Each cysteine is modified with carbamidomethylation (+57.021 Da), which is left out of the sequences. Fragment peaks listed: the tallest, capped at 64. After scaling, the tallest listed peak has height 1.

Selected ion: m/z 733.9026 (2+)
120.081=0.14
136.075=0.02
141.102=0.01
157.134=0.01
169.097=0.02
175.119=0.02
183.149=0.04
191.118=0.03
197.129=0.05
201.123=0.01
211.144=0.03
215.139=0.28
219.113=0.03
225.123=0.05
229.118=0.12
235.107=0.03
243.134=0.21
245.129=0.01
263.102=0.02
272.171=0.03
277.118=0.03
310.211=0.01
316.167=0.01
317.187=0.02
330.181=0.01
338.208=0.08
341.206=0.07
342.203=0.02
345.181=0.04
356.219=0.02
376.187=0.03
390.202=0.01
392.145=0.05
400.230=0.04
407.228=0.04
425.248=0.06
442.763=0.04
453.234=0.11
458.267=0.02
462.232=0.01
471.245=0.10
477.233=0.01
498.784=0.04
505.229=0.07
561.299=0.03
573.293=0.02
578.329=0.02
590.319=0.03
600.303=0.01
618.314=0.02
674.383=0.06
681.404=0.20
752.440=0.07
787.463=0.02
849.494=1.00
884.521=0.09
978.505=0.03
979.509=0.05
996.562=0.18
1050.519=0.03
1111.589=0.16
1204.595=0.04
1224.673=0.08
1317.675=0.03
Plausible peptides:
1. E(me)VLDFPAPLAGAPR [90%]
Modified residues: methylation on E1
Error: -1.5 ppm
Share of listed intensity explained: 78%
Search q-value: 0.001
Precursor neutral mass: 1465.791 Da
Order not fixed by the main ion series: E1-V2, P8-A10, G11-A12
Assigned peaks: imm(F) = 120.081, internal PA-CO = 141.102, internal PA = 169.097, y1+ = 175.119, internal PL-CO = 183.149, internal LD-CO = 201.123, internal PL = 211.144, a2+ = 215.139, b2-H2O+ = 225.123, internal LD = 229.118, internal DF-CO = 235.107, b2+ = 243.134, internal FP = 245.129, internal DF = 263.102, y2+ = 272.171, internal FPA = 316.167, b3-H2O+ = 338.208, y7++ = 341.206, b3+ = 356.219, internal LDF = 376.187, y4+ = 400.230, y9++ = 425.248, b4-H2O+ = 453.234, b4+ = 471.245, y10++ = 498.784, a5+ = 590.319, b5-H2O+ = 600.303, b5+ = 618.314, y7+ = 681.404, y8+ = 752.440, y9+ = 849.494, y10+ = 996.562, y11+ = 1111.589, y12+ = 1224.673

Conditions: The biological material was derived from Methylocystis hydrogenophila. The sample: strain: SC2; material: cells. The digestion used trypsin. Tandem mass spectra were obtained on Q Exactive.